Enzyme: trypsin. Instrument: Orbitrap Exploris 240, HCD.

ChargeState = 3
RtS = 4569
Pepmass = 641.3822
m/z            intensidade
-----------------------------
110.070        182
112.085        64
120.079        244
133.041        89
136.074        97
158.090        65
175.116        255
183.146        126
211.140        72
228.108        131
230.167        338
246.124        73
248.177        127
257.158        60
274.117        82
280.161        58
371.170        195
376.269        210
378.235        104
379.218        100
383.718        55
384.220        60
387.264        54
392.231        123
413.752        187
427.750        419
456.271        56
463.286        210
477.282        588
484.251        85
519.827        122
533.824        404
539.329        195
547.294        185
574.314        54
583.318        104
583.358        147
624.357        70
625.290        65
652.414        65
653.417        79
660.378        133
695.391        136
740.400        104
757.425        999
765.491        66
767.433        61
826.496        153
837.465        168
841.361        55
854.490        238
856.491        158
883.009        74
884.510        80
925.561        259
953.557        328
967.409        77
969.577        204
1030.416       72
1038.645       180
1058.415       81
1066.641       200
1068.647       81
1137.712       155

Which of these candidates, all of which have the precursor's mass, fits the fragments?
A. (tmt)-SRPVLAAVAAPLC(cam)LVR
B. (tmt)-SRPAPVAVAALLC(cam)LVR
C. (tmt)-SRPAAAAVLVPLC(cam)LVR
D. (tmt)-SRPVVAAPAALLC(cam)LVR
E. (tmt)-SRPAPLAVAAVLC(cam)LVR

C = (tmt)-SRPAAAAVLVPLC(cam)LVR.

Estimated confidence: 99%
Peak annotations: 175.116 y1; 387.264 y3; 547.294 y4; 660.378 y5; 757.425 y6; 379.218 y6++; 856.491 y7; 969.577 y8; 1068.647 y9; 392.231 b6++; 854.490 b7; 427.750 b7++; 953.557 b8; 477.282 b8++; 1066.641 b9; 533.824 b9++; 583.358 b10++; 158.090 y1-NH3; 257.158 y2-NH3; 740.400 y6-NH3; 456.271 b2-NH3; 624.357 b4-NH3; 695.391 b5-NH3; 383.718 b6-NH3++; 837.465 b7-NH3; 826.496 a7; 925.561 a8; 1038.645 a9; 183.146 int PL-CO; 211.140 int PL; 246.124 int LC(cam)-CO; 274.117 int LC(cam); 371.170 int PLC(cam); 484.251 int PLC(cam)L; 583.318 int PLC(cam)LV; 112.085 immonium R-NH3; 133.041 immonium C(cam); 230.167 intact tag